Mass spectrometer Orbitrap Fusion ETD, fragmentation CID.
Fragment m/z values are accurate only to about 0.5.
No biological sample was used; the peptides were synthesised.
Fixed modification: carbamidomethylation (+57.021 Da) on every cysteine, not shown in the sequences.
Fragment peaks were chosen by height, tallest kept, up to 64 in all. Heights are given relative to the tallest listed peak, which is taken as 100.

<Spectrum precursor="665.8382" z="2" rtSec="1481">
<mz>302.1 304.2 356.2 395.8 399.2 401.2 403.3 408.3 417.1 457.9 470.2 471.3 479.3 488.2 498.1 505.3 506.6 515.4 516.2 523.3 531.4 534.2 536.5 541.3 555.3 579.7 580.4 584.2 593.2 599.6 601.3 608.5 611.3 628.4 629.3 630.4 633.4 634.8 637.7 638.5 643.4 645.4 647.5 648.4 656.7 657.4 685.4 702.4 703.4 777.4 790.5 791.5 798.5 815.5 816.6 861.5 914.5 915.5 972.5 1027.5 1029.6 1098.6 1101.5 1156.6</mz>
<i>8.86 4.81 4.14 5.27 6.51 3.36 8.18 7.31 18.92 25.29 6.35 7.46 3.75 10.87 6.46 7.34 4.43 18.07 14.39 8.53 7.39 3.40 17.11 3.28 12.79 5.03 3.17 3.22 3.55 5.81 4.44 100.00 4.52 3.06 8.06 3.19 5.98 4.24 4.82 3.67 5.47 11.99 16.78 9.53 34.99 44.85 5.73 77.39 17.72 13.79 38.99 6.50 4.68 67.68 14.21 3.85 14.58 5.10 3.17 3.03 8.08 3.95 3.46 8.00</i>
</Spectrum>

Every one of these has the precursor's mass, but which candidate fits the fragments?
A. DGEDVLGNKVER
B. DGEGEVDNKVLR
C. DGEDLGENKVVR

A, that is, DGEDVLGNKVER. Match counts for b and y ions: 19 for A, 11 for B and 11 for C.

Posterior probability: 0.99
Explained peaks: b3 = 302.1 | y2 = 304.2 | y3 = 403.3 | y7++ = 408.3 | b4 = 417.1 | y8++ = 457.9 | a5 = 488.2 | b5-H2O = 498.1 | y9++ = 515.4 | b5 = 516.2 | y4 = 531.4 | a6 = 601.3 | y11++ = 608.5 | b6-H2O = 611.3 | y5-NH3 = 628.4 | b6 = 629.3 | b6 isotope = 630.4 | y5 = 645.4 | parent-H2O++ = 656.7 | y6-NH3 = 685.4 | y6 = 702.4 | y6 isotope = 703.4 | y7-NH3 = 798.5 | y7 = 815.5 | y7 isotope = 816.6 | y8 = 914.5 | y8 isotope = 915.5 | b10 = 1027.5 | y9 = 1029.6 | b11 = 1156.6